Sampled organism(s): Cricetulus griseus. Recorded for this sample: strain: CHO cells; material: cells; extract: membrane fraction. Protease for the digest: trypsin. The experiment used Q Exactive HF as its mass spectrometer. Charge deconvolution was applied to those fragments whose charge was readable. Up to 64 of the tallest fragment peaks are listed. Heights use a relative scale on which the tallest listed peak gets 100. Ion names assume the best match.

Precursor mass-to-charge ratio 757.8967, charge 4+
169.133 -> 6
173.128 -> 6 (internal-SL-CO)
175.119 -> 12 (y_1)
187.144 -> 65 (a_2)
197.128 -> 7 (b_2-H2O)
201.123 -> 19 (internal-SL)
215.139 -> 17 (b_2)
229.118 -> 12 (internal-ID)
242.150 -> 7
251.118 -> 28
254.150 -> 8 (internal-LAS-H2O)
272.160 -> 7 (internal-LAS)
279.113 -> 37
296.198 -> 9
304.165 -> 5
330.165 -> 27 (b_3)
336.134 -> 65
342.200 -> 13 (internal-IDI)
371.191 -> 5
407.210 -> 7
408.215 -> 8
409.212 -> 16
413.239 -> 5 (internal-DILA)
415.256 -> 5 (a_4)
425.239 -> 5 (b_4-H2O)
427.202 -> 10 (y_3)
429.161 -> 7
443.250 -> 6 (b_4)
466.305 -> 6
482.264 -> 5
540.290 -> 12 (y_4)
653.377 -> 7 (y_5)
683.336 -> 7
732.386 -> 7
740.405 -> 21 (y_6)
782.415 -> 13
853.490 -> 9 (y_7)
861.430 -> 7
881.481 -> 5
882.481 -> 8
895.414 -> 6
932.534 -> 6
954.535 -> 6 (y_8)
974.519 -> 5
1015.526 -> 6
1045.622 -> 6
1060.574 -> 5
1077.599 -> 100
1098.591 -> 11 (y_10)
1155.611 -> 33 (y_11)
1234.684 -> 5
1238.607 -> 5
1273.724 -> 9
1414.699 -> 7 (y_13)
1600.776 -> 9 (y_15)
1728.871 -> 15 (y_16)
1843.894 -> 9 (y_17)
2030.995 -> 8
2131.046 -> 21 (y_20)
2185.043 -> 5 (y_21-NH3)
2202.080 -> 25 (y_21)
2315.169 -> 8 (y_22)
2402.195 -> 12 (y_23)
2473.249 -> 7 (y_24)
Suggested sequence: TIDILASLATSVDKGEC(cam)VGGSTLSLLHDR
Chance of being right: 0.99
Molecular formula: C128H218N36O46S
Precursor mass error: +1.0 ppm
Matched intensity: 51%
Bonds covered: 21 of 28
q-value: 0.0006
Protein: Gamma-tubulin complex component (Tubgcp2, A0A8C2LCP4)
Protein positions: 334-362
Neutral mass: 3027.558 Da